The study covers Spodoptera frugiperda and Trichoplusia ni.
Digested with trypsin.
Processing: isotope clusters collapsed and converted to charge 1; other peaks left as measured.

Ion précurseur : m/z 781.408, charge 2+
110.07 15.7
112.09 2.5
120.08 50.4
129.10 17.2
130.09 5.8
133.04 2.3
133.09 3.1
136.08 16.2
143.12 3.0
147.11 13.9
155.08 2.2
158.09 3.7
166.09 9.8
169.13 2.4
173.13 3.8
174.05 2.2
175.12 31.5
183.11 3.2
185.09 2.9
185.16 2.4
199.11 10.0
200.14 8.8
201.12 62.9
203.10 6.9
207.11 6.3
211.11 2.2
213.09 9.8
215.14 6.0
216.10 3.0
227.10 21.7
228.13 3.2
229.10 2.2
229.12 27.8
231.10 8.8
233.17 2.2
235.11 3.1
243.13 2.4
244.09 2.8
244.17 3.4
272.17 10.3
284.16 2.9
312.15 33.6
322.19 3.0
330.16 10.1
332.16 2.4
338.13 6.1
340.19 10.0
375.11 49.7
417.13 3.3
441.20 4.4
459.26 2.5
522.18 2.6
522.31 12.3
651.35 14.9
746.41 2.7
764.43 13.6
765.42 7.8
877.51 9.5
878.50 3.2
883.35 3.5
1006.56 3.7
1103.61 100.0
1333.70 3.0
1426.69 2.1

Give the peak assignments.
y1 at 175.12; y2 at 322.19; y4 at 522.31; y5 at 651.35; y6 at 764.43; y7 at 877.51; y8 at 1006.56; y9 at 1103.61; y11 at 1333.70; b2 at 229.12; b3 at 330.16; y1-NH3 at 158.09; y6-H2O at 746.41; b2-H2O at 211.11; b3-H2O at 312.15; b4-H2O at 441.20; a2 at 201.12; internal EP-CO at 199.11; internal TE-CO at 203.10; internal TE-H2O at 213.09; internal LT at 215.14; internal EP at 227.10; internal TE at 231.10; internal EL at 243.13; internal PEL at 340.19; immonium R-NH3 at 112.09; immonium F at 120.08

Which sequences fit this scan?
DLTEPELLESLFR
Reliability: firm, 99%

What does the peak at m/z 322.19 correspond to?
The ion y2 gives the peak at m/z 322.19; it corresponds to the last 2 residues (FR), charge 1+.

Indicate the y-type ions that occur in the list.
y1, y2, y4, y5, y6, y7, y8, y9 and y11.